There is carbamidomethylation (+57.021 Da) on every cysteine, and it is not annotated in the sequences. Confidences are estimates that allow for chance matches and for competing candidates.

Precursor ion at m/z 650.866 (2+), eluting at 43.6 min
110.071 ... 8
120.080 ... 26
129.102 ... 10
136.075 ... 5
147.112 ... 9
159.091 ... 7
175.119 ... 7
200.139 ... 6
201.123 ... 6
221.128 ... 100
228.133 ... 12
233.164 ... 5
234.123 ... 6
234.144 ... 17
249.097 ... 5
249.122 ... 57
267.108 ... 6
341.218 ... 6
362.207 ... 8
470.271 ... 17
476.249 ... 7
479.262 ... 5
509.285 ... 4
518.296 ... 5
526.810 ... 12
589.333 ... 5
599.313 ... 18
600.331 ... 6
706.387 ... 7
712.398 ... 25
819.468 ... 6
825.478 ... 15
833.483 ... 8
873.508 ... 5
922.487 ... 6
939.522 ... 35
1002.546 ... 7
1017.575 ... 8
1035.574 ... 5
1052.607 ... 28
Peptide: TFLNLLEHVSK
How sure: 99%
Alternatives: nothing close
Elemental formula: C60H97N15O17 | Calculated mass: 1299.7187 Da | Cleavages seen: 8 of 10 | Neutral mass: 1299.717 Da | Stretches of unproven order: T1-F2, H8-V9
Matched peaks: 221.128: a(2); 249.122: b(2); 939.522: y(8); 1052.607: y(9); 120.080: Imm-F; 712.398: y(6); 599.313: y(5); 470.271: y(4); 234.144: y(2); 825.478: y(7); 228.133: int. LN; 526.810: y(9)(2+); 129.102: y(1)-H2O; 147.112: y(1); 110.071: Imm-H; 362.207: b(3); 476.249: b(4); 267.108: int. EH; 341.218: int. LNL; 200.139: int. LN-CO; 589.333: b(5); 1035.574: y(9)-NH3; 249.097: int. EH-H2O; 518.296: y(9)-NH3(2+); 479.262: int. LEHV

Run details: Sample details: material: salivary glands (mature females); extract: soluble protein, trypsin digest. Proteolysis was carried out with trypsin. Instrument = Q Exactive Plus.